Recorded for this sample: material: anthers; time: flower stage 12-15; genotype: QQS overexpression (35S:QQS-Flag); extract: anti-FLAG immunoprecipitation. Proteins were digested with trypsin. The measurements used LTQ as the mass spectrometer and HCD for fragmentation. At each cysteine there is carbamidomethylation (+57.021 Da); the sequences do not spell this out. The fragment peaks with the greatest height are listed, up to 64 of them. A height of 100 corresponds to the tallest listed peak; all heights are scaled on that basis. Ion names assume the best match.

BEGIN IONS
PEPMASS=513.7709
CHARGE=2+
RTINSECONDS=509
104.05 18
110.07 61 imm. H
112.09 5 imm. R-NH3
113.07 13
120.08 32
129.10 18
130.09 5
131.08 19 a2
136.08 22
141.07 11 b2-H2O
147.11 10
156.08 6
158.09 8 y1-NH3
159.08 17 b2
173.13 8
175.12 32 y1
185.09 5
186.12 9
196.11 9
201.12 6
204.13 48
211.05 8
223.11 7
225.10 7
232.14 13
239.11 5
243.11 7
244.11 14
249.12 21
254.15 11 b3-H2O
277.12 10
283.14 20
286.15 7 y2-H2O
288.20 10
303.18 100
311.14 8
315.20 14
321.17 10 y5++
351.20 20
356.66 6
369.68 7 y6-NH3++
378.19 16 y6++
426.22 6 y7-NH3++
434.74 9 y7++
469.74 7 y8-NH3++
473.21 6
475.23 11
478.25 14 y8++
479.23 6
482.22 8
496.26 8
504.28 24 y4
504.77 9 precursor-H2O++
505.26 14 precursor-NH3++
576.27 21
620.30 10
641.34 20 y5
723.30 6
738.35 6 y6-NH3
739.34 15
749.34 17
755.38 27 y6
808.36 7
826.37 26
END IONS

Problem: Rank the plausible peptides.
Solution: ASINHSLER [99%]

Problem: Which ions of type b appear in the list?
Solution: b2.

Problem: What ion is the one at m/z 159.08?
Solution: m/z: 159.08 | Ion: b2 | Description: the first 2 residues (AS), charge 1+

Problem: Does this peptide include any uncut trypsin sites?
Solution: None present.